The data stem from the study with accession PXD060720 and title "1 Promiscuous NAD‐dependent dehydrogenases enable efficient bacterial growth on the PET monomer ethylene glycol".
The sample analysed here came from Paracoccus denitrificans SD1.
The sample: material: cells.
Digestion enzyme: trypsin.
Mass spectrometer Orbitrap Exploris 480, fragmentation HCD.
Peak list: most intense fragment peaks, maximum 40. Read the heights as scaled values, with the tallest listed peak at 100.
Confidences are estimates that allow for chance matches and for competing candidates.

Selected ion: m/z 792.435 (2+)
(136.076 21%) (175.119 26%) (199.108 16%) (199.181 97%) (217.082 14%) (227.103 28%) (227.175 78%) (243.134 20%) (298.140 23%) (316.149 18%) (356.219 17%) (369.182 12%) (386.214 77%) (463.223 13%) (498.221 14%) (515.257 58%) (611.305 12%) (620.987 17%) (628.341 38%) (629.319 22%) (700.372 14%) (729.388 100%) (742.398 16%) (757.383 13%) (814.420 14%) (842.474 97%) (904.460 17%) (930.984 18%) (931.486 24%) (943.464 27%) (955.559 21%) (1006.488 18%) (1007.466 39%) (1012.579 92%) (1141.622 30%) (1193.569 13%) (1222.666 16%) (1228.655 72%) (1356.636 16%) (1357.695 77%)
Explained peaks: 175.12 [y1+ +R]; 386.21 [y3+ +PN]; 515.26 [y4+ +E]; 628.34 [y5+ +I]; 729.39 [y6+ +T]; 842.47 [y7+ +L]; 955.56 [y8+ +L]; 1012.58 [y9+ +G]; 1141.62 [y10+ +E]; 1228.66 [y11+ +S]; 1357.70 [y12+ +E]; 227.18 [b2+ +IL]; 356.22 [b3+ +E]; 629.32 [b6+ +SEG]; 742.40 [b7+ +L]; 611.31 [b6-H2O+]; 199.18 [a2+]; 199.11 [int(EP-CO)]; 217.08 [int(ES)]; 227.10 [int(EP)]; 243.13 [int(LE)]
Hits:
* ILESEGLLTIEPNR [99%]
Mods: none; Chemical formula: C69H118N18O24; Theoretical neutral mass: 1582.8566 Da; Protein's organism: Paracoccus denitrificans; Measured neutral mass: 1582.855 Da; Order not fixed by the main ion series: P12-N13